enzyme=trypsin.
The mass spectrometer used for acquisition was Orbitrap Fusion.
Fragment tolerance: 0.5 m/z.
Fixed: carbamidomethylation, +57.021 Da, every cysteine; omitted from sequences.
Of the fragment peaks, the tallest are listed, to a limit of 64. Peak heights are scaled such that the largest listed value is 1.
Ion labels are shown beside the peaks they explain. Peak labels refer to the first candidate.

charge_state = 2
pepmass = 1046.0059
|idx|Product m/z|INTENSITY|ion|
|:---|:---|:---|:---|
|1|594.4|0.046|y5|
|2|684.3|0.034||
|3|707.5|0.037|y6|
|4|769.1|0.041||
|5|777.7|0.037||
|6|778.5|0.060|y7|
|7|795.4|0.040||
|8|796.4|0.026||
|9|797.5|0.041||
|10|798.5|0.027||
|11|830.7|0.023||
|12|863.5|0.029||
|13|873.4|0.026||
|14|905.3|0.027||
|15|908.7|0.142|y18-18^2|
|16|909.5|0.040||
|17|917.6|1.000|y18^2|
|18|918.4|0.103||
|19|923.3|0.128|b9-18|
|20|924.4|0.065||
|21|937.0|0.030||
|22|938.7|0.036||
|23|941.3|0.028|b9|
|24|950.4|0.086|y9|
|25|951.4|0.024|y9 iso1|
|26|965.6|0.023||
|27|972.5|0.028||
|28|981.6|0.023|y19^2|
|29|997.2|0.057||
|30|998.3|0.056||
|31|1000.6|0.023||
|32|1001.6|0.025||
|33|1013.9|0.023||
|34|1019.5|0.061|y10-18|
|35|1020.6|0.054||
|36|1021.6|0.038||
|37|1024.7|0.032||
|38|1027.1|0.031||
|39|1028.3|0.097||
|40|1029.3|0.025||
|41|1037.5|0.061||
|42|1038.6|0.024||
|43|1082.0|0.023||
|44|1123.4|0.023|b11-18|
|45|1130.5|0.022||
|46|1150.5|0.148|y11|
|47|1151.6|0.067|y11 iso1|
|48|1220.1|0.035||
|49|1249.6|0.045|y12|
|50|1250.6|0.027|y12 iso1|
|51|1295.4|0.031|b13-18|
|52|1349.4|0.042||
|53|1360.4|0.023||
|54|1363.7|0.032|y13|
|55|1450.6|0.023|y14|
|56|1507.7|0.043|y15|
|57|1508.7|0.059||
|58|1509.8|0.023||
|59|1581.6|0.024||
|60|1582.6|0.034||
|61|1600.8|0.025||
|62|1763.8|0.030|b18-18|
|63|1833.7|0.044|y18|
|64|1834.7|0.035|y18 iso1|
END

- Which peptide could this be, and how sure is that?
  EQPNDGSNVLSGDALGNLYK
Assignment confidence: firm

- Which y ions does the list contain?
  y5, y6, y7, y9, y11, y12, y13, y14, y15, y18 and y19.

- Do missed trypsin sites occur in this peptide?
  Zero missed sites.

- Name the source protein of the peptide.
  phosphopyruvate hydratase (KP509_08G051400, A0A8T2UCE3), residues 323 to 342.

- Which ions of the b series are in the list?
  b9.